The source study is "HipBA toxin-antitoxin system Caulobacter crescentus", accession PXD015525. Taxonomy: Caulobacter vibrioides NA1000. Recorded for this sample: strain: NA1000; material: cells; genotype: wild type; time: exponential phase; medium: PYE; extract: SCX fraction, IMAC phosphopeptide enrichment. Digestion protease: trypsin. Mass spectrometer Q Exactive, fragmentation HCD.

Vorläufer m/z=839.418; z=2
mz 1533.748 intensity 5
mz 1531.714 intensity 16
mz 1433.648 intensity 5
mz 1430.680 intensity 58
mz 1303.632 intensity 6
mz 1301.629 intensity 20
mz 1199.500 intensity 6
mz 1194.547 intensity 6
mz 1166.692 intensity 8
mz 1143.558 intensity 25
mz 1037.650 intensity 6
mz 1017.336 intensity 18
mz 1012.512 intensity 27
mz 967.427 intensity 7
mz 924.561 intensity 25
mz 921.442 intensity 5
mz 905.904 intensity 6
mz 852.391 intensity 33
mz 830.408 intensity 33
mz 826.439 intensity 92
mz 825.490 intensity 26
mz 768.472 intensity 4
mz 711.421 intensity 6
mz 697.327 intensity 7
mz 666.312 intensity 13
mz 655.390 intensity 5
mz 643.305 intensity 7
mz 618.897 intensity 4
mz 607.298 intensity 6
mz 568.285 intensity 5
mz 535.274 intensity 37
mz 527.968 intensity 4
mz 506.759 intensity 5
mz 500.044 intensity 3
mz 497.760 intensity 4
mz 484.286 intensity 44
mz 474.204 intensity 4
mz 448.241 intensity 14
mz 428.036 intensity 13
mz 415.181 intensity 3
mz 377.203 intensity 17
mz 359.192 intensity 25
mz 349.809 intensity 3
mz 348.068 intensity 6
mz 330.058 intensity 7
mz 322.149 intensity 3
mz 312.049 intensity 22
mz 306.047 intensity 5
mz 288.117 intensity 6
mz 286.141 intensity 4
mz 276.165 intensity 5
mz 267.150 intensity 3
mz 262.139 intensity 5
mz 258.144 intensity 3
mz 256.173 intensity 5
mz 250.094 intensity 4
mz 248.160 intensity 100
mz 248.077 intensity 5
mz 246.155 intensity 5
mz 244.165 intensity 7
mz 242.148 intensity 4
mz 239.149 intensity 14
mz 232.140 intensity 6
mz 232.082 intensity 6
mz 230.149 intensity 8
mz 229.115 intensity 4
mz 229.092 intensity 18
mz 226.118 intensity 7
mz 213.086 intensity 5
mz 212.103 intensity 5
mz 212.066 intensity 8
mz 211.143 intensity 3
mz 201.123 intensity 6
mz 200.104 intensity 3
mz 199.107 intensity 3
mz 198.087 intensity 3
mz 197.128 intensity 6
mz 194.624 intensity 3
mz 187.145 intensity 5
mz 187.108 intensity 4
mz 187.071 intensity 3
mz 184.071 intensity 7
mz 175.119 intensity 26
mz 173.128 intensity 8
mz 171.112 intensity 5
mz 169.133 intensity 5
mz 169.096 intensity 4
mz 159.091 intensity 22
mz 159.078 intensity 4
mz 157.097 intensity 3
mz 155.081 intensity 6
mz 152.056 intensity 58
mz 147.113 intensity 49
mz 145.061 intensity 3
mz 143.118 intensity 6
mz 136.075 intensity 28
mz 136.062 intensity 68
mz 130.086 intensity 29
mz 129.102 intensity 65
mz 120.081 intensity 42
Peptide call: VRIDNLDWMSAETK, probability 99%
Modified residues: none
Molecular formula: C72H116N20O24S
Calculated mass: 1676.8192 Da
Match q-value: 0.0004
From protein: Zinc metalloprotease (CCNA_03619, A0A0H3CCN8)
Position in protein: 420-433
Taxon: Caulobacter vibrioides
Order taken from the database: V1-R2, I3-D4, N5-L6
Peak identities: y1 147.113, y2 248.160, y3 377.203, y4 448.241, y5 535.274, y6 666.312, y7 852.391, y8 967.427, y10 1194.547, b2 256.173, b4 484.286, b6 711.421, b7 826.439, b8 1012.512, b8^2 506.759, b9 1143.558, b11 1301.629, b12 1430.680, b13 1531.714, y1-H2O 129.102, y1-NH3 130.086, y2-H2O 230.149, y3-H2O 359.192, b2-NH3 239.149, b8-H2O^2 497.760, p-H2O^2 830.408, SA internal 159.078, SAE internal 288.117, immonium W 159.091